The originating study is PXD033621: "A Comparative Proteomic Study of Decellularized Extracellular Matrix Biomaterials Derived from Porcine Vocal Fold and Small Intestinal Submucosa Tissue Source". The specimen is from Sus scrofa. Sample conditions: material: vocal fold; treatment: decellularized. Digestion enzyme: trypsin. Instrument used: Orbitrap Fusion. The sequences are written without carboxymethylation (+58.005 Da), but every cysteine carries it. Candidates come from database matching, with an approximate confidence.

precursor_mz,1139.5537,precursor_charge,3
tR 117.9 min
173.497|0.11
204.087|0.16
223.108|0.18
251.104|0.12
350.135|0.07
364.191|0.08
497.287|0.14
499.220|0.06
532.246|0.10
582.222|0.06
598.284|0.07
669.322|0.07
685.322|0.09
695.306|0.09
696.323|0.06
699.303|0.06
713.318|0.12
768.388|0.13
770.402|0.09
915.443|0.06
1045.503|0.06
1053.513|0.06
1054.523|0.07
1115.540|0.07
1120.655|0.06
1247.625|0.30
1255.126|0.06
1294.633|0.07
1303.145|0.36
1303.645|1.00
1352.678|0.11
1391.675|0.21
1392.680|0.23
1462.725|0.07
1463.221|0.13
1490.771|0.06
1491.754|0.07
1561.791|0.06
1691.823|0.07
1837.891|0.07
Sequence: SYIEGYVPSQADVAVFEAVSGPPPADLCHALR
Confidence: strong
PTMs: only the fixed ones
Error: -0.1 ppm
Intensity explained: 75%
Bond coverage: 11 of 31
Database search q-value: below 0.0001
Peak assignments:
a2 223.108
b2 251.104
int. EGY 350.135
b3 364.191
int. PSQAD 499.220
b5-H2O 532.246
int. PSQADV 598.284
a6 685.322
b6-H2O 695.306
b6 713.318
y6 770.402
y9 1053.513
y9 isotope 1054.523
y11 1247.625
y25-NH3^2+ 1294.633
y25^2+ 1303.145
y25^2+ isotope 1303.645
y26^2+ 1352.678
y13 1391.675
y13 isotope 1392.680
y28^2+ 1462.725
y28^2+ isotope 1463.221
y15 1561.791
y17 1837.891